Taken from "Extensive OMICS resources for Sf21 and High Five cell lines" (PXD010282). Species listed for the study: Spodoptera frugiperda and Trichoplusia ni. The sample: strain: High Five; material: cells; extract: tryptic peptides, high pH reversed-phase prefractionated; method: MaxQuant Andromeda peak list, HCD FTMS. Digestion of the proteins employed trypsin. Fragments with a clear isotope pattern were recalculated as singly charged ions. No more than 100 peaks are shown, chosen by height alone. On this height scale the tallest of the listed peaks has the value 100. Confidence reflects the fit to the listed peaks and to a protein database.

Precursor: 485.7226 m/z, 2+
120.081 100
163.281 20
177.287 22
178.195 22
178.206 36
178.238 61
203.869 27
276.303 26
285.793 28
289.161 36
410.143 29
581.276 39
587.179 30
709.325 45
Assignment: FNQYENR (prob. 95%)
Mods: none
Intensity explained: 42%
Bonds covered: 3 of 6
Neutral mass: 969.431 Da
Residues whose order the peaks leave open: F1-N2, Y4-E5, N6-R7
Ion assignments:
| m/z | ion |
|---|---|
| 289.16 | y2 |
| 581.28 | y4 |
| 709.33 | y5 |
| 120.08 | immonium F |